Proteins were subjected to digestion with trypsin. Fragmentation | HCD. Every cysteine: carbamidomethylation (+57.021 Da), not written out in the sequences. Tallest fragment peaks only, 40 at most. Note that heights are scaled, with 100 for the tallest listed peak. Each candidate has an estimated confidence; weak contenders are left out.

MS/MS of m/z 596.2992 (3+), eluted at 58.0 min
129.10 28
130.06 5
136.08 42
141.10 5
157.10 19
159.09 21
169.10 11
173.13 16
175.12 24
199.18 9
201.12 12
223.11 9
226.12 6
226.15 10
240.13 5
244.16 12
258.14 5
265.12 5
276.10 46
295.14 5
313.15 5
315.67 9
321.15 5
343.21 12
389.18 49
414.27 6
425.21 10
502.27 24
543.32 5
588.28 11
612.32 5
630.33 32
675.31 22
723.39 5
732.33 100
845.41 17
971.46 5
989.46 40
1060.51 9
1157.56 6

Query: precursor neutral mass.
Subtract 1.00728 from the m/z and multiply the result by 3: 1785.876 Da.

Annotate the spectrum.
175.12 → y1+ +R
425.21 → y3+ +SY
588.28 → y4+ +Y
675.31 → y5+ +S
732.33 → y6+ +G
845.41 → y7+ +L
989.46 → y9+ +GS
1060.51 → y10+ +A
1157.56 → y11+ +P
276.10 → b2+ +[+43.0058]-TM
389.18 → b3+ +L
502.27 → b4+ +L
630.33 → b5+ +Q
321.15 → y2-NH3+
971.46 → y9-H2O+
612.32 → b5-H2O+
141.10 → int. PA-CO
169.10 → int. PA
173.13 → int. SL-CO
201.12 → int. SL
226.12 → int. QP
240.13 → int. GSL-H2O
258.14 → int. GSL
313.15 → int. PAGS
136.08 → imm Y

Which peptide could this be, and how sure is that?
[+43.0058]-TMLLQPAGSLGSYSYR (very strong)

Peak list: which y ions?
y1, y3, y4, y5, y6, y7, y9, y10 and y11.

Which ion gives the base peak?
The annotation at m/z 732.33 is y6+, which stands for the last 6 residues (GSYSYR), charge 1+.

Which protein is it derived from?
Prostaglandin-H2 D-isomerase (PTGDS, P41222), residues 93 to 108.

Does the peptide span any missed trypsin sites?
Count: 0.